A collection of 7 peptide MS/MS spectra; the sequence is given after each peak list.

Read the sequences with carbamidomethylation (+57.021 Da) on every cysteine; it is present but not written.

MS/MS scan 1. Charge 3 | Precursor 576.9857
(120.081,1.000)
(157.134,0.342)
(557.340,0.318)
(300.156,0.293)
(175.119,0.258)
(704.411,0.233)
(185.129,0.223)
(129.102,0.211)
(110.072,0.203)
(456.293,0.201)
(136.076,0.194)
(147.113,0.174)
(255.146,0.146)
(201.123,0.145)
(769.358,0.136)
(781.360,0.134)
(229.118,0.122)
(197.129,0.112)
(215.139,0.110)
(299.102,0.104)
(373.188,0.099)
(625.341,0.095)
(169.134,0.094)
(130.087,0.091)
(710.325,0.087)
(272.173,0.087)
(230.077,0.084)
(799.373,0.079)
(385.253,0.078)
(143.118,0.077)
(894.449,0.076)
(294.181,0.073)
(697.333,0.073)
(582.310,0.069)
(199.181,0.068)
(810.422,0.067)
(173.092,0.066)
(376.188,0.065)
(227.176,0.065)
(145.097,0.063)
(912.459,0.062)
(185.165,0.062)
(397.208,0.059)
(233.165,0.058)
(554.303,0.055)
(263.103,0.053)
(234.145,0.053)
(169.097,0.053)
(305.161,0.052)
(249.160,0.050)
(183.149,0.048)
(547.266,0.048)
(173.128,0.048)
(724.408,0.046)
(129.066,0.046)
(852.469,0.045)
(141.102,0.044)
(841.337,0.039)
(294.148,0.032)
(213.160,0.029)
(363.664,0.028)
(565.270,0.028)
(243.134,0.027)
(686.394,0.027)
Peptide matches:
  EIGQHYALIFTALPR: very high
Calculated mass: 1727.9359 Da
Matched intensity: 62%
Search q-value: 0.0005
Peak identities:
| m/z | ion |
|---|---|
| 175.119 | y1 +R |
| 272.173 | y2 +P |
| 385.253 | y3 +L |
| 456.293 | y4 +A |
| 557.340 | y5 +T |
| 704.411 | y6 +F |
| 243.134 | b2 +EI |
| 300.156 | b3 +G |
| 565.270 | b5 +QH |
| 799.373 | b7 +YA |
| 912.459 | b8 +L |
| 255.146 | y2-NH3 |
| 686.394 | y6-H2O |
| 547.266 | b5-H2O |
| 710.325 | b6-H2O |
| 781.360 | b7-H2O |
| 894.449 | b8-H2O |
| 215.139 | a2 |
| 145.097 | internal-TA-CO |
| 157.134 | internal-AL-CO |
| 173.092 | internal-TA |
| 185.129 | internal-AL |
| 199.181 | internal-LI-CO |
| 227.176 | internal-LI |
| 110.072 | imm(H) |
| 120.081 | imm(F) |
| 136.076 | imm(Y) |

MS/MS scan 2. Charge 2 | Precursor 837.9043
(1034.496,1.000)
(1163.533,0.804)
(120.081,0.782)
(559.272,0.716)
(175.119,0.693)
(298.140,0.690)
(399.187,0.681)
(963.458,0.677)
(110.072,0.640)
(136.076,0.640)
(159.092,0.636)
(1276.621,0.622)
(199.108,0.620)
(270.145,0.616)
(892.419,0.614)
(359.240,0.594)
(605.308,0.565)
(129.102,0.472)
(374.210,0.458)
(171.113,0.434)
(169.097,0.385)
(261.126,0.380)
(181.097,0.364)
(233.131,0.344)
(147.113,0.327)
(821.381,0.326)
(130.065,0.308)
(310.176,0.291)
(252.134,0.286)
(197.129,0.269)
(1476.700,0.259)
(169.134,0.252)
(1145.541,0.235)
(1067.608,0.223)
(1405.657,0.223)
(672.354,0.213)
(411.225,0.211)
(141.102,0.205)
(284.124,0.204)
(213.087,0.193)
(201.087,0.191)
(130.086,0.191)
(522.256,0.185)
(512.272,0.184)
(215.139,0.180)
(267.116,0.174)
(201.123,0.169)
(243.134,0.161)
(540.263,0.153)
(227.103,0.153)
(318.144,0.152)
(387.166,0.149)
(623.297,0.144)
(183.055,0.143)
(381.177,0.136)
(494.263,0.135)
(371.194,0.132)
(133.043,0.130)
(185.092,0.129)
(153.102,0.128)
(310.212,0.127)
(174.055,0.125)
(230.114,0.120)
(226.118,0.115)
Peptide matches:
  TPAELEAAATDMDALR: very high
Calculated mass: 1673.7931 Da
Matched intensity: 56%
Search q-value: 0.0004
Peak identities:
| m/z | ion |
|---|---|
| 175.119 | y1 +R |
| 359.240 | y3 +AL |
| 605.308 | y5 +MD |
| 821.381 | y7 +TD |
| 892.419 | y8 +A |
| 963.458 | y9 +A |
| 1034.496 | y10 +A |
| 1163.533 | y11 +E |
| 1276.621 | y12 +L |
| 1405.657 | y13 +E |
| 1476.700 | y14 +A |
| 199.108 | b2 +TP |
| 270.145 | b3 +A |
| 399.187 | b4 +E |
| 512.272 | b5 +L |
| 181.097 | b2-H2O |
| 252.134 | b3-H2O |
| 381.177 | b4-H2O |
| 494.263 | b5-H2O |
| 623.297 | b6-H2O |
| 171.113 | a2 |
| 371.194 | a4 |
| 141.102 | internal-PA-CO |
| 169.097 | internal-PA |
| 201.087 | internal-AE |
| 215.139 | internal-EL-CO |
| 243.134 | internal-EL |
| 298.140 | internal-PAE |
| 411.225 | internal-PAEL |
| 540.263 | internal-PAELE |

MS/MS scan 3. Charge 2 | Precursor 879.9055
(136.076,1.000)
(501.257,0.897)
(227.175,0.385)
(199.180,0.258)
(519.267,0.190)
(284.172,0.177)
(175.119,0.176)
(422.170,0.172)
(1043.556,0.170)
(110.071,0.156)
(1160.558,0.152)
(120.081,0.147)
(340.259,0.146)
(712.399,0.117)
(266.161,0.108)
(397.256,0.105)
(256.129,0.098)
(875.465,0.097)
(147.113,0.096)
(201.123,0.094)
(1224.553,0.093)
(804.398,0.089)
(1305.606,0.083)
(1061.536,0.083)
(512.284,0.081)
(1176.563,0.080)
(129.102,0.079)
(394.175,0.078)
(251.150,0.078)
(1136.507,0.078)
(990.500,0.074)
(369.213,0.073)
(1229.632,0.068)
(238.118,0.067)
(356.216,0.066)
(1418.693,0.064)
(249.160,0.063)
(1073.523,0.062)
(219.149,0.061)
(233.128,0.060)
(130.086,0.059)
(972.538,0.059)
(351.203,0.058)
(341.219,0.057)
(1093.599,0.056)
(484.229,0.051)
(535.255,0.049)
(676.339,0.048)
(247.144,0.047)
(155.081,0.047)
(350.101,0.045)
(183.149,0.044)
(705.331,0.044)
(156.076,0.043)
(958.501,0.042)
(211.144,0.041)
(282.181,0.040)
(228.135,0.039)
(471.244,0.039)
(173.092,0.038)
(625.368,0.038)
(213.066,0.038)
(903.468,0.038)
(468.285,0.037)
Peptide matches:
  (-17.03)-QFYLSDM(+15.99)YSLDLHK: very high
Calculated mass: 1757.7971 Da
Matched intensity: 40%
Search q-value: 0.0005
Peak identities:
| m/z | ion |
|---|---|
| 147.113 | y1 +K |
| 284.172 | y2 +H |
| 397.256 | y3 +L |
| 512.284 | y4 +D |
| 625.368 | y5 +L |
| 712.399 | y6 +S |
| 875.465 | y7 +Y |
| 1224.553 | y10 +SDM(+15.99) |
| 422.170 | b3 +(-17.03)-QFY |
| 535.255 | b4 +L |
| 129.102 | y1-H2O |
| 130.086 | y1-NH3 |
| 266.161 | y2-H2O |
| 958.501 | y8-CH4SO |
| 1073.523 | y9-CH4SO |
| 1160.558 | y10-CH4SO |
| 394.175 | a3 |
| 350.101 | internal-SDM(+15.99) |
| 110.071 | imm(H) |
| 120.081 | imm(F) |
| 136.076 | imm(Y) |

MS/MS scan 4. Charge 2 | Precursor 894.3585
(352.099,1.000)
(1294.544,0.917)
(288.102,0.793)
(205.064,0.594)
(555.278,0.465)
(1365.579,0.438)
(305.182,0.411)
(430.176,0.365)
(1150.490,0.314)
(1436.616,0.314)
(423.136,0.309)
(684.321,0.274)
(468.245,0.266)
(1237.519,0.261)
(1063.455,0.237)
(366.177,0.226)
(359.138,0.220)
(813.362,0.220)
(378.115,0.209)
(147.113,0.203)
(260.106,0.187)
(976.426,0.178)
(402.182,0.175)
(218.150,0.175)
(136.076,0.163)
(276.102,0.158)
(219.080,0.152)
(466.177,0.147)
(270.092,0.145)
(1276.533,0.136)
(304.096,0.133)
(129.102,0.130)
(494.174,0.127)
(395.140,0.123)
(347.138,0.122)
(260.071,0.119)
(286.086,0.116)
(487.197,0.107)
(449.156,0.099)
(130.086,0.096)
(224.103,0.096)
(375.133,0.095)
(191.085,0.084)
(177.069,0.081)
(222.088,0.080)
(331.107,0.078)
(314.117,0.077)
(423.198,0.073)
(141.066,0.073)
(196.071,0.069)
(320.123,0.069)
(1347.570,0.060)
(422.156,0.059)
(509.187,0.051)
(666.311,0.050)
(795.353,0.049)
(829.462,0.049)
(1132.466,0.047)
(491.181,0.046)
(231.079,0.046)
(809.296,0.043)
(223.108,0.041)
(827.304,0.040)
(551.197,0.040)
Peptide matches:
  M(+15.99)GM(+15.99)AAGSSSYEESYSAK: very high
Calculated mass: 1786.7026 Da
Matched intensity: 81%
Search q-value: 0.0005
Peak identities:
| m/z | ion |
|---|---|
| 147.113 | y1 +K |
| 218.150 | y2 +A |
| 305.182 | y3 +S |
| 468.245 | y4 +Y |
| 555.278 | y5 +S |
| 684.321 | y6 +E |
| 813.362 | y7 +E |
| 976.426 | y8 +Y |
| 1063.455 | y9 +S |
| 1150.490 | y10 +S |
| 1237.519 | y11 +S |
| 1294.544 | y12 +G |
| 1365.579 | y13 +A |
| 1436.616 | y14 +A |
| 205.064 | b2 +M(+15.99)G |
| 352.099 | b3 +M(+15.99) |
| 423.136 | b4 +A |
| 494.174 | b5 +A |
| 551.197 | b6 +G |
| 129.102 | y1-H2O |
| 130.086 | y1-NH3 |
| 666.311 | y6-H2O |
| 795.353 | y7-H2O |
| 1276.533 | y12-H2O |
| 1347.570 | y13-H2O |
| 141.066 | b2-CH4SO |
| 288.102 | b3-CH4SO |
| 359.138 | b4-CH4SO |
| 430.176 | b5-CH4SO |
| 487.197 | b6-CH4SO |
| 177.069 | a2 |
| 395.140 | a4 |
| 466.177 | a5 |
| 191.085 | internal-M(+15.99)A-CO |
| 219.080 | internal-M(+15.99)A |
| 276.102 | internal-GM(+15.99)A |
| 347.138 | internal-GM(+15.99)AA |
| 422.156 | internal-YEE |
| 509.187 | internal-SYEE |
| 136.076 | imm(Y) |

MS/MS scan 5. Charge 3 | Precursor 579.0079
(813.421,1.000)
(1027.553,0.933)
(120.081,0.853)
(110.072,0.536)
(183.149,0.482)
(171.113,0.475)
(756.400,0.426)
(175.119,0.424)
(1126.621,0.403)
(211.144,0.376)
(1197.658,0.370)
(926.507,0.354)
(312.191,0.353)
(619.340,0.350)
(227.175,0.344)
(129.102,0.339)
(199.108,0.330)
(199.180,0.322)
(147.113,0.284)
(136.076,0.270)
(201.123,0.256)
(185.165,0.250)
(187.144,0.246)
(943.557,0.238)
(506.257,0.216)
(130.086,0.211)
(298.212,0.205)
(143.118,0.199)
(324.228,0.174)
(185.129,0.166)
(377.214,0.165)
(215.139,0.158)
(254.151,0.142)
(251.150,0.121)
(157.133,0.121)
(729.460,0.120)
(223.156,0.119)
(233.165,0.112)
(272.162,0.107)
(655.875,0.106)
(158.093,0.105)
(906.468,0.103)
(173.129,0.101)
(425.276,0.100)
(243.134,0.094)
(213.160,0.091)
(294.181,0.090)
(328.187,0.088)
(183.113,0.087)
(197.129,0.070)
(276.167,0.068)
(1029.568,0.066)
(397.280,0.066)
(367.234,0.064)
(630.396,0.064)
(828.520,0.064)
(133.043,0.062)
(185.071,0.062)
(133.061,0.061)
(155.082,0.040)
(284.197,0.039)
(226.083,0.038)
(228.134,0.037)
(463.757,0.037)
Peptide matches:
  TPLLLAVTLGHLETTR: very high
Calculated mass: 1734.0040 Da
Matched intensity: 74%
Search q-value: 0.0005
Peak identities:
| m/z | ion |
|---|---|
| 175.119 | y1 +R |
| 276.167 | y2 +T |
| 377.214 | y3 +T |
| 506.257 | y4 +E |
| 619.340 | y5 +L |
| 756.400 | y6 +H |
| 813.421 | y7 +G |
| 926.507 | y8 +L |
| 463.757 | y8++ |
| 1027.553 | y9 +T |
| 1126.621 | y10 +V |
| 1197.658 | y11 +A |
| 655.875 | y12++ +L |
| 199.108 | b2 +TP |
| 312.191 | b3 +L |
| 425.276 | b4 +L |
| 158.093 | y1-NH3 |
| 294.181 | b3-H2O |
| 171.113 | a2 |
| 284.197 | a3 |
| 397.280 | a4 |
| 157.133 | internal-LA-CO |
| 173.129 | internal-VT-CO |
| 183.113 | internal-VT-H2O |
| 183.149 | internal-PL-CO |
| 185.129 | internal-LA |
| 187.144 | internal-TL-CO |
| 197.129 | internal-TL-H2O |
| 199.180 | internal-LL-CO |
| 201.123 | internal-VT |
| 211.144 | internal-PL |
| 215.139 | internal-TL |
| 223.156 | internal-HL-CO |
| 227.175 | internal-LL |
| 243.134 | internal-LE |
| 251.150 | internal-HL |
| 254.151 | internal-AVT-H2O |
| 272.162 | internal-AVT |
| 298.212 | internal-LLA |
| 324.228 | internal-PLL |
| 110.072 | imm(H) |

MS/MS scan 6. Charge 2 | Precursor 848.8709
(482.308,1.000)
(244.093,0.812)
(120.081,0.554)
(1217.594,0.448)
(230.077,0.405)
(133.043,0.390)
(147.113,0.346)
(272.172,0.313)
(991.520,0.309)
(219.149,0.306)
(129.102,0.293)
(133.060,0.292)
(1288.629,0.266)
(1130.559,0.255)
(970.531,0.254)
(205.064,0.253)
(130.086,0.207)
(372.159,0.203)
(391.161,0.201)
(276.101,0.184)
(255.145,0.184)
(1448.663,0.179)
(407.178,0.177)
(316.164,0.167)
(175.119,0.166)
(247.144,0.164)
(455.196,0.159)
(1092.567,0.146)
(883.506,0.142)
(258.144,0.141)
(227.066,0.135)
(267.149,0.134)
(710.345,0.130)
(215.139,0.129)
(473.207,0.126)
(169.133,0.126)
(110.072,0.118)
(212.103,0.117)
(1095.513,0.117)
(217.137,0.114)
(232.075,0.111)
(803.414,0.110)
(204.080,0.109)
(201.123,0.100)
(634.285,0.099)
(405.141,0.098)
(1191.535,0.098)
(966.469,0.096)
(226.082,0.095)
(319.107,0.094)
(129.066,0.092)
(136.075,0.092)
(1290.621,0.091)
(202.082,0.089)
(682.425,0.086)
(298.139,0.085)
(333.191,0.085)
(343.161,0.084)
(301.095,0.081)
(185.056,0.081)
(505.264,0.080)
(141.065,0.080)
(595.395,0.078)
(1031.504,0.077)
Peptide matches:
  DQFFEYM(+15.99)M(+15.99)QQAVK: high
Calculated mass: 1695.7273 Da
Matched intensity: 24%
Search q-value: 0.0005
Peak identities:
| m/z | ion |
|---|---|
| 147.113 | y1 +K |
| 244.093 | b2 +DQ |
| 391.161 | b3 +F |
| 129.102 | y1-H2O |
| 130.086 | y1-NH3 |
| 966.469 | y8-CH4SO |
| 1095.513 | y9-CH4SO |
| 226.082 | b2-H2O |
| 227.066 | b2-NH3 |
| 120.081 | imm(F) |
| 136.075 | imm(Y) |

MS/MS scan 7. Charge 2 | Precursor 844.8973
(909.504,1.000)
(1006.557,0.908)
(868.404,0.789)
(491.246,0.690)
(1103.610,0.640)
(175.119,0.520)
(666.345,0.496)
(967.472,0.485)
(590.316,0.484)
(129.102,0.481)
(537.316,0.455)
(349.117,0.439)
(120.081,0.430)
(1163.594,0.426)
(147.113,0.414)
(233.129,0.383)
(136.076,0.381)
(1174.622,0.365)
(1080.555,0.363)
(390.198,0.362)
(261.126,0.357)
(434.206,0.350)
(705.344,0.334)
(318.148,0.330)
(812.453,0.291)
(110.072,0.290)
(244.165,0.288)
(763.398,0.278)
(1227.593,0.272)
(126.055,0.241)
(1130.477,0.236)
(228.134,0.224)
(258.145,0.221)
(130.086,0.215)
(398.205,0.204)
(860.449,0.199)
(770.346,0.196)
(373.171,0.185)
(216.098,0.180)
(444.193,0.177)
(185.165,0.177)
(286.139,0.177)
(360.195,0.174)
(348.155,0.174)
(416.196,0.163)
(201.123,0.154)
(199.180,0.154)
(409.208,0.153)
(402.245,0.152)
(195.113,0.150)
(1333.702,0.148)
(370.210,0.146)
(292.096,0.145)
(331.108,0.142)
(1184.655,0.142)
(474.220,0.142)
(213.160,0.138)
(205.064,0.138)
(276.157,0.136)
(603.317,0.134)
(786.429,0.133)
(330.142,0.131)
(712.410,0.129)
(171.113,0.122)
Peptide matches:
  GSM(+15.99)GIM(+15.99)LVYDVTNEK: very high
Calculated mass: 1687.7797 Da
Matched intensity: 43%
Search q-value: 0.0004
Peak identities:
| m/z | ion |
|---|---|
| 147.113 | y1 +K |
| 276.157 | y2 +E |
| 390.198 | y3 +N |
| 491.246 | y4 +T |
| 590.316 | y5 +V |
| 705.344 | y6 +D |
| 868.404 | y7 +Y |
| 967.472 | y8 +V |
| 1080.555 | y9 +L |
| 1227.593 | y10 +M(+15.99) |
| 292.096 | b3 +GSM(+15.99) |
| 349.117 | b4 +G |
| 129.102 | y1-H2O |
| 130.086 | y1-NH3 |
| 258.145 | y2-H2O |
| 373.171 | y3-NH3 |
| 474.220 | y4-NH3 |
| 1163.594 | y10-CH4SO |
| 1333.702 | y12-CH4SO |
| 331.108 | b4-H2O |
| 398.205 | b5-CH4SO |
| 444.193 | b5-H2O |
| 318.148 | internal-M(+15.99)GI |
| 360.195 | internal-M(+15.99)LV |
| 136.076 | imm(Y) |

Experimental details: The study covers Spodoptera frugiperda and Trichoplusia ni. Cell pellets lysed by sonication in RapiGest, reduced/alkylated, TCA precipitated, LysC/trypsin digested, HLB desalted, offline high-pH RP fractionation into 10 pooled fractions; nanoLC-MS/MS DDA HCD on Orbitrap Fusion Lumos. Digestion was done with trypsin. Multiply charged fragments may be listed at their singly charged m/z, since the data were charge-deconvoluted.